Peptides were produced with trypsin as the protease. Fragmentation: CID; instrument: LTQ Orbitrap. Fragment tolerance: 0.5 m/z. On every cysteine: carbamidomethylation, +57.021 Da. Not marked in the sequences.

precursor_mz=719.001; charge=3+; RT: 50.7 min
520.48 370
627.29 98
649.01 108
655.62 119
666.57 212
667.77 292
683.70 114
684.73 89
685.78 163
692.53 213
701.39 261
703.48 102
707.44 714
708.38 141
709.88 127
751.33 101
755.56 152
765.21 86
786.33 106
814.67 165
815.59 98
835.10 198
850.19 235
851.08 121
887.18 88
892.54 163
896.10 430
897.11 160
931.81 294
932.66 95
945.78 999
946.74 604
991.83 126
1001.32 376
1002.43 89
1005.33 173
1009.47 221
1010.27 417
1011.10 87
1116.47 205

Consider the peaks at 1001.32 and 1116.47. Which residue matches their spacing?
Peak-to-peak difference 115.15; matches aspartate (D), residue mass 115.03.

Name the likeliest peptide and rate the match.
* HQVYEEAGSDFHQVAYFK | very high, 99%

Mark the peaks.
945.78,y(16)++
896.10,y(15)++
1001.32,b(9)
520.48,y(8)++
931.81,b(16)++
850.19,b(15)++
1009.47,y(17)++
1116.47,b(10)
1005.33,b(17)++
814.67,y(14)++ or b(14)++
685.78,y(12)++
892.54,y(7)
755.56,y(6)
786.33,b(6)
627.29,y(5)
1002.43,b(9) 13C
765.21,b(13)++

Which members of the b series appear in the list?
b6, b9, b10, b13, b15, b16 and b17.

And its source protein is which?
Bridge-like lipid transfer protein family member 1 (Bltp1, A2AAE1), residues 3223 to 3240.